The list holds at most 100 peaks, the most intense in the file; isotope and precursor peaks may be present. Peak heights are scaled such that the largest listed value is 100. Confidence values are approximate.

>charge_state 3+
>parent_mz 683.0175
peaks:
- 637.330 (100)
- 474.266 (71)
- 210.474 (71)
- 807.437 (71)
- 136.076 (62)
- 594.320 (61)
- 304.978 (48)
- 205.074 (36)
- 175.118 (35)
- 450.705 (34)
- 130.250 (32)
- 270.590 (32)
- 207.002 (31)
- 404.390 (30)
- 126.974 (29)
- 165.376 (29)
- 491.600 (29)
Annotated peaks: 175.118 (y1) | 474.266 (y4) | 637.330 (y5) | 807.437 (y7) | 594.320 (b5) | 136.076 (imm(Y))
Best hit: IHTELIETDSTGLYDALR
Assignment confidence: 90%
Mods: none
Calculated mass: 2046.0269 Da
Backbone bonds with an ion: 5 of 17
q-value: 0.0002
Protein match: Lactate utilization protein C (lutC, O32259)
Organism: Bacillus subtilis
Order taken from the database: I1-L5, I6-T11, G12-L13, D15-L17

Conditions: The sample under study is from Bacillus subtilis subsp. subtilis str. 168. Sample details: strain: 168. Digestion enzyme: trypsin. Data were collected on Q Exactive.